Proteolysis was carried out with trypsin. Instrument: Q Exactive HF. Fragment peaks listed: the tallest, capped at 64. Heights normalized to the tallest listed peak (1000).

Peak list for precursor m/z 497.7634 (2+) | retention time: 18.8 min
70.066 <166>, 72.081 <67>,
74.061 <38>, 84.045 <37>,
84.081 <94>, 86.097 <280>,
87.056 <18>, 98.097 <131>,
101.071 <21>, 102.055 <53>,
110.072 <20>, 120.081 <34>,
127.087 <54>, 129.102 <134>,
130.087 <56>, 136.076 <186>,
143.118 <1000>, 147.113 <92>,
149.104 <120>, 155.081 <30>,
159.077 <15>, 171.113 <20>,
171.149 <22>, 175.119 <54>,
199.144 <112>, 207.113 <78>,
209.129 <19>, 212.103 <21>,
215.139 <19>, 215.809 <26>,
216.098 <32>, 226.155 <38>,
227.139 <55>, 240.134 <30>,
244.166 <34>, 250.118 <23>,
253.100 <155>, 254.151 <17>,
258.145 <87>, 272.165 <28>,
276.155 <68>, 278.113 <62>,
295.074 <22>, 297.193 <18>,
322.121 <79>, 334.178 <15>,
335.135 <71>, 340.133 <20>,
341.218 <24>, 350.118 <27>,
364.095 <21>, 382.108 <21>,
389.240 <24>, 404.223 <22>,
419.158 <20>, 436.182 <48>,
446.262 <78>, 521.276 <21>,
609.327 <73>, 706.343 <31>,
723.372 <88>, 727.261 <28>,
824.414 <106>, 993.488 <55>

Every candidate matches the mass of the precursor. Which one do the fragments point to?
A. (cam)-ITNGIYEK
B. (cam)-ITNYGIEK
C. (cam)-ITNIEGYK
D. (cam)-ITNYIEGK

B

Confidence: highly likely, 90%
Ion assignments: 74.061 [imm. T]; 84.045 [imm. E-H2O]; 84.081 [imm. K-NH3]; 86.097 [imm. L/I]; 87.056 [imm. N]; 102.055 [imm. E]; 129.102 [y1-H2O+]; 130.087 [y1-NH3+]; 136.076 [imm. Y]; 143.118 [a1+]; 147.113 [y1+]; 171.113 [b1+]; 216.098 [int. TN]; 244.166 [a2+]; 250.118 [int. NY-CO]; 254.151 [b2-H2O+]; 258.145 [y2-H2O+]; 272.165 [b2+]; 276.155 [y2+]; 278.113 [int. NY]; 334.178 [int. YGI]; 335.135 [int. NYG]; 389.240 [y3+]; 436.182 [int. TNYG]; 446.262 [y4+]; 609.327 [y5+]; 706.343 [y6-NH3+]; 723.372 [y6+]; 824.414 [y7+]